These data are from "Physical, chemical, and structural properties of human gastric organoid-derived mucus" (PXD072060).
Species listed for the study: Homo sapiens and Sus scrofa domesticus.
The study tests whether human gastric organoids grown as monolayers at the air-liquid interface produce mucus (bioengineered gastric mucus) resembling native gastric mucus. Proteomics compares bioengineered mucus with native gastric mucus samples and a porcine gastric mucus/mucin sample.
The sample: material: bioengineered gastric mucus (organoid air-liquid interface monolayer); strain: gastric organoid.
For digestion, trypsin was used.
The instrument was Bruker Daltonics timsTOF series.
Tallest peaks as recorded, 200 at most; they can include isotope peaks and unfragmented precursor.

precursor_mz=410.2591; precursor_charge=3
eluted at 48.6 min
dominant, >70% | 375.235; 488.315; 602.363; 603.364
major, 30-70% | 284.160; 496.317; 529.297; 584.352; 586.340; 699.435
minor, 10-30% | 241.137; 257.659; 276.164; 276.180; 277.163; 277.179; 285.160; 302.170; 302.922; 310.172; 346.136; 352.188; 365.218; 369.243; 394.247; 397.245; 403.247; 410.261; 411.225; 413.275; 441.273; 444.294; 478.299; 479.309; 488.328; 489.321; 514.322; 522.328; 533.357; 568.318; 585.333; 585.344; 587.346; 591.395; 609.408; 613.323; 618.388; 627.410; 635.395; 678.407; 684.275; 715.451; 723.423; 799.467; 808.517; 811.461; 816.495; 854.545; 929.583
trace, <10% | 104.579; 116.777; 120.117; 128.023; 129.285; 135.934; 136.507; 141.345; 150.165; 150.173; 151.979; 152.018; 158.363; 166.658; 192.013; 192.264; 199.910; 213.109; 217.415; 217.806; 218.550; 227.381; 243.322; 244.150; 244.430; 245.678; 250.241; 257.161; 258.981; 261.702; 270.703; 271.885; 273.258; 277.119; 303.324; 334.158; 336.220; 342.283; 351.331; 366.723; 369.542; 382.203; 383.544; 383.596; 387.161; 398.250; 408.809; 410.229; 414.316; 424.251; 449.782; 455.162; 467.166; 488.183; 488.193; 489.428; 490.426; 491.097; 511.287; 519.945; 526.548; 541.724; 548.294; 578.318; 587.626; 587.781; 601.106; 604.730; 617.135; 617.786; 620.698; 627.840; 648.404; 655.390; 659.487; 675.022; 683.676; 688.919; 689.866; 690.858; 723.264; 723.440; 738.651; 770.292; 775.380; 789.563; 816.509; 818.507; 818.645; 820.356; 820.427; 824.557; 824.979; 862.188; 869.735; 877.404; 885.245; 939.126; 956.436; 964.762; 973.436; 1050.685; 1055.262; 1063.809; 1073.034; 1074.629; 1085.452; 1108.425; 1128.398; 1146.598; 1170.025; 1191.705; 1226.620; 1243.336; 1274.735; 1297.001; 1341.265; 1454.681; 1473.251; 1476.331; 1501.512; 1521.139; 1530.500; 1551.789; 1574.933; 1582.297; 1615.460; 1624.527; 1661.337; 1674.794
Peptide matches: {"LVSLTLNLVTR": 0.99}
Monoisotopic mass: 1227.7551 Da
Precursor error: +0.3 ppm
Share of listed intensity explained: 38%
From protein: Polymeric immunoglobulin receptor (PIGR, P01833)
Residues: 526-536
Neutral mass: 1227.755 Da
Peaks accounted for: 276.164 y2; 284.160 int(SLT-H2O); 285.160 int(SLT-H2O)+i; 302.170 int(SLT); 375.235 y3; 410.261 precursor³⁺; 413.275 b4; 488.315 y4; 489.321 y4+i; 496.317 b5-H2O; 514.322 b5; 584.352 y5-H2O; 585.333 y5-NH3; 602.363 y5; 609.408 b6-H2O; 627.410 b6; 715.451 y6; 723.440 b7-H2O; 799.467 y7-NH3; 816.495 y7; 854.545 b8; 929.583 y8